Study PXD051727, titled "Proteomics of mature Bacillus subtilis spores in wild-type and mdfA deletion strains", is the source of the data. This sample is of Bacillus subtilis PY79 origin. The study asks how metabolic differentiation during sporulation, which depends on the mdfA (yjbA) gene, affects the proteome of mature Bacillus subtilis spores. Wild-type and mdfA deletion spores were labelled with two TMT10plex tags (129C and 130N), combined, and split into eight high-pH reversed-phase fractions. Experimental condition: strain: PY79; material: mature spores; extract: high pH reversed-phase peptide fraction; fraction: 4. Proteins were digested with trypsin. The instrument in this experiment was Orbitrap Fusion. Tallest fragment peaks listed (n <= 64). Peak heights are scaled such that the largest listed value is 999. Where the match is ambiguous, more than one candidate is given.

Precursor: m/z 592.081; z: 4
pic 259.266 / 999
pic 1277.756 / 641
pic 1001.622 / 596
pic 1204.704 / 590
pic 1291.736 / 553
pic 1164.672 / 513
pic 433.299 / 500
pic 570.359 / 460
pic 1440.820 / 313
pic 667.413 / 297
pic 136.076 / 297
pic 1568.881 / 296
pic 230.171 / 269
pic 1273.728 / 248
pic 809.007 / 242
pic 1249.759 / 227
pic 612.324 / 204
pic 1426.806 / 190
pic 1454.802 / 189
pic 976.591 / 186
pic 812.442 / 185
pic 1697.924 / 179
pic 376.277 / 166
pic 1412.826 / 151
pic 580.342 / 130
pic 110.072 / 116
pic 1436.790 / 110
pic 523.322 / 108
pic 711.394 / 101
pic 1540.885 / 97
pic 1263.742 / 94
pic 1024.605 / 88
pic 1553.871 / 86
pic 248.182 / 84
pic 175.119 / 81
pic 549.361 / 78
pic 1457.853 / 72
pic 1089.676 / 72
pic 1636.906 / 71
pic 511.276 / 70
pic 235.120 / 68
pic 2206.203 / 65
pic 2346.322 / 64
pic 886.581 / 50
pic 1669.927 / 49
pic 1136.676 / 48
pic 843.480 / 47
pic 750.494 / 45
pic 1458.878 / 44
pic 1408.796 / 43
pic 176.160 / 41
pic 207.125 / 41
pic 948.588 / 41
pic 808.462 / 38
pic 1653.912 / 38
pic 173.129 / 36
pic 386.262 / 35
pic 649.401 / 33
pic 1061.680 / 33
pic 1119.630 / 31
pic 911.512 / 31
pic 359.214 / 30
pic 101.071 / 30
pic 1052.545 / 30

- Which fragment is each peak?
  * 175.119 = y1 +R
* 511.276 = y4 +AQH
* 612.324 = y5 +T
* 711.394 = y6 +V
* 812.442 = y7 +T
* 911.512 = y8 +V
* 750.494 = b2 +[TMT6plex]-K[TMT6plex]Y
* 976.591 = b4 +PE
* 1089.676 = b5 +I
* 1204.704 = b6 +D
* 1291.736 = b7 +S
* 1454.802 = b8 +Y
* 1553.871 = b9 +V
* 1273.728 = b7-H2O
* 1436.790 = b8-H2O
* 1636.906 = b10-H2O
* 1061.680 = a5
* 1263.742 = a7
* 1426.806 = a8
* 101.071 = Imm-Q
* 110.072 = Imm-H
* 136.076 = Imm-Y
* 230.171 = intact tag

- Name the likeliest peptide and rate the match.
  1) [TMT6plex]-K[TMT6plex]YPEIDSYVTVTAQHR (0.99)
Probably co-isolated: [TMT6plex]-EGLK[TMT6plex]DYLYQEPHGK[TMT6plex] (4+, m/z 591.84): y1 376.277, y2 433.299, y3 570.359, y4 667.413, b4 886.581, b6 1164.672, b7 1277.756, b8 1440.820, b9 1568.881, b10 1697.924